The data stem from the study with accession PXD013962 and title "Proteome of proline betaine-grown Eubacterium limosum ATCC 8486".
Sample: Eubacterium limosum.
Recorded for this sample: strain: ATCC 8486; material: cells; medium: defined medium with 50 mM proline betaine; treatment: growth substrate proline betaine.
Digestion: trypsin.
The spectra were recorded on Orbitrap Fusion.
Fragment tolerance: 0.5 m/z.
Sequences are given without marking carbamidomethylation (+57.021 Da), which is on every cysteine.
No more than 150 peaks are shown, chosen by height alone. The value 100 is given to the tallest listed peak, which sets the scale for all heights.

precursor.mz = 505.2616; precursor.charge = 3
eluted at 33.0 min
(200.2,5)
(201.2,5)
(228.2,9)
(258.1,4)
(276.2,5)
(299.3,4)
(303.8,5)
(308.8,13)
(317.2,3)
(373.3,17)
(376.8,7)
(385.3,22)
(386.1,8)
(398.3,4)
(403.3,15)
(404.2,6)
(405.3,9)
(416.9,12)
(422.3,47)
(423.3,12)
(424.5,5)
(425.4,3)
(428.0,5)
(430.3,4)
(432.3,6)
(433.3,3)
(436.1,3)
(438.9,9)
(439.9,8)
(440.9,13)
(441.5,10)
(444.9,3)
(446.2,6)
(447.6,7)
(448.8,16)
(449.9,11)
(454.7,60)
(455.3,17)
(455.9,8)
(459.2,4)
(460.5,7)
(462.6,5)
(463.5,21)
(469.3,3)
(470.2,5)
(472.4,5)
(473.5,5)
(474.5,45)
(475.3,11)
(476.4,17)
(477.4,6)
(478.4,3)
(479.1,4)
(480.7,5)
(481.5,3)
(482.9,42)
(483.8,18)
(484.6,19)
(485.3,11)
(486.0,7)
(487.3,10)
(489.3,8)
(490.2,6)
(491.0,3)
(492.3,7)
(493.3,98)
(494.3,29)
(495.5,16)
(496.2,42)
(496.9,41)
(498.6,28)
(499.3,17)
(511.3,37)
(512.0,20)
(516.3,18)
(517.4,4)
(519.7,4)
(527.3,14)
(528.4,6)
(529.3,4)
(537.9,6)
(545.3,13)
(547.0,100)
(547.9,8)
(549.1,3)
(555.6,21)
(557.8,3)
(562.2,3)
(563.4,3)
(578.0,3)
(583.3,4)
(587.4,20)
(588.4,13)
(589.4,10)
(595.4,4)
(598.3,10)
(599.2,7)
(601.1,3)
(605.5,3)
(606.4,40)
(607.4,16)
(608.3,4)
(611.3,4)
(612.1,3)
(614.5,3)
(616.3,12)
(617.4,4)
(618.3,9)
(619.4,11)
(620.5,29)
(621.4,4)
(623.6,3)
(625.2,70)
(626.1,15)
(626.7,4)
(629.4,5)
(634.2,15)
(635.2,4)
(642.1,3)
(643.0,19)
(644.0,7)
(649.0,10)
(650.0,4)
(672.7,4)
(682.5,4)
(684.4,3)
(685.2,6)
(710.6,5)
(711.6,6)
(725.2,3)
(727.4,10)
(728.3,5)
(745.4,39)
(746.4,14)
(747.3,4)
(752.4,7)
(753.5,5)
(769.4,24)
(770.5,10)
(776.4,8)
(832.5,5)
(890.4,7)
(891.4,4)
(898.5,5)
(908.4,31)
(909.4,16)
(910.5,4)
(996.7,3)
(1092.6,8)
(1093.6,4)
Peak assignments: b6^2+ (308.8), a3 (317.2), b7^2+ (373.3), y6^2+ (385.3), y3-NH3 (405.3), y3 (422.3), y3 M+1 (423.3), b8^2+ (454.7), y8^2+ (485.3), y4 (493.3), y4 M+1 (494.3), b9^2+ (511.3), b5-H2O (527.3), b5-H2O M+1 (528.4), b5 (545.3), b10^2+ (547.0), b6-H2O (598.3), y5 (606.4), y5 M+1 (607.4), b6 (616.3), b6 M+1 (617.4), b11^2+ (620.5), b7-H2O (727.4), b7-H2O M+1 (728.3), b7 (745.4), b7 M+1 (746.4), y6 (769.4), y6 M+1 (770.5), y7 (898.5), b8 (908.4), b8 M+1 (909.4), b10 (1092.6), b10 M+1 (1093.6)
Shortlist:
1) CALTVAEYLAFQK (99%)
Calculated monoisotopic mass: 1512.7647 Da
Cleavages seen: 7 of 12
From protein: V-type ATP synthase beta chain (atpB, A0AAC9QXH6)
Neutral mass: 1512.763 Da